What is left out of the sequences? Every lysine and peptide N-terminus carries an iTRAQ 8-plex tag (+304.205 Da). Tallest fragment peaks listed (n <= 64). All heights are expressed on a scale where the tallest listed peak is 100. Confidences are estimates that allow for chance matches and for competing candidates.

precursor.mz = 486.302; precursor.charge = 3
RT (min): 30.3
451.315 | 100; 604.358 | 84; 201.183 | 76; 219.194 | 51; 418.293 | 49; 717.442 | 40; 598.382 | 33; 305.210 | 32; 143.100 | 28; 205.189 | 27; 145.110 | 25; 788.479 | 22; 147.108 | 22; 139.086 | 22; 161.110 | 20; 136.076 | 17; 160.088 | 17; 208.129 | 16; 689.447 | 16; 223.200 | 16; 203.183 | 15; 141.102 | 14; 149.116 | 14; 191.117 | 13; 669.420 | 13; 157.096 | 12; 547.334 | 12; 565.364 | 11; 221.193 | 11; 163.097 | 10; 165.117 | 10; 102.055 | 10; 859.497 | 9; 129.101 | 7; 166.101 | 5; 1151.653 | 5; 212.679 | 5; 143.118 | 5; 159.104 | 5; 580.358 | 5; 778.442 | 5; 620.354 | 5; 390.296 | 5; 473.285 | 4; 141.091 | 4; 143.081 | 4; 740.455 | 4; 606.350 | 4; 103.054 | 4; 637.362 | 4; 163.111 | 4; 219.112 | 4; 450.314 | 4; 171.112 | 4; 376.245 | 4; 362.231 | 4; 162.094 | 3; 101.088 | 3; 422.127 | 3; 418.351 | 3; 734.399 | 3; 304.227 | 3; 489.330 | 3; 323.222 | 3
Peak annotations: 451.315 is y(1), 598.382 is y(2), 669.420 is y(3), 740.455 is y(4), 418.293 is b(1), 547.334 is b(2), 604.358 is b(3), 717.442 is b(4), 788.479 is b(5), 390.296 is a(1), 689.447 is a(4), 102.055 is E immonium, 305.210 is whole tag
Possible peptides: {"LEGLAAFK": "99%"}
Elemental formula: C54[13C]14H113N15[15N]2O17
Matched intensity: 42%
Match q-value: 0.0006
From protein: AU RNA binding protein/enoyl-CoA hydratase (A0A3Q1EFY0)
Location: 304-311
Residues the ladder does not order: none

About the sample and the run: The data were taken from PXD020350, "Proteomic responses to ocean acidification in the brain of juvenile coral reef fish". Sample: Acanthochromis polyacanthus. Recorded for this sample: material: whole brain; time: juvenile, 5 weeks old; extract: protein, tryptic peptides, SCX fractionated; mixed channels: control and elevated CO2 (short-term, long-term, inter-generational) for sensitive and tolerant parental phenotypes. Protease used: trypsin. Spectrometer: Q Exactive HF.